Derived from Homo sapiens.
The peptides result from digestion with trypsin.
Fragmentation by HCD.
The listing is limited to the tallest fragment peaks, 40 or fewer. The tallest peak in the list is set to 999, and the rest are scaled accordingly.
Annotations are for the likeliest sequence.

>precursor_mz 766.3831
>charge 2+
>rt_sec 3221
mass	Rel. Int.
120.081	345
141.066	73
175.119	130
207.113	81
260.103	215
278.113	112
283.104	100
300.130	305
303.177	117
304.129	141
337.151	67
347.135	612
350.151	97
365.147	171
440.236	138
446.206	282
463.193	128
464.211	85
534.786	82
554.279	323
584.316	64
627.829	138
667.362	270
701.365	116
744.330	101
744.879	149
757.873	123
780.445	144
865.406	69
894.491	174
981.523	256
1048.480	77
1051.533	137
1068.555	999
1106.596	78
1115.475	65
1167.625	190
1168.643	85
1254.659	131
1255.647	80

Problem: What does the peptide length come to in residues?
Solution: Residues: 13.

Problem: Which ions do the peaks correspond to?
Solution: 1068.555 y9, 347.135 b3-H2O, 120.081 F immonium, 554.279 y4, 446.206 b4-H2O, 667.362 y5, 981.523 y8, 260.103 b2-H2O, 1167.625 y10, 894.491 y7, 365.147 b3, 780.445 y6, 440.236 y3, 627.829 y11++, 1051.533 y9-NH3, 1254.659 y11, 175.119 y1, 757.873 prec-NH3++, 303.177 y2, 701.365 y12++, 278.113 b2, 464.211 b4, 534.786 y9++, 865.406 b8, 337.151 a3, 584.316 y10++

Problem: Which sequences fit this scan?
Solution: {"[Carbamyl]-SFSVSSNLINHQR": 0.99}

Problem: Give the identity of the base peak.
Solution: You are looking at y9 at m/z 1068.555, which corresponds to the last 9 residues (SSNLINHQR), charge 1+.

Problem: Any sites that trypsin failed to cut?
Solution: No missed cleavages.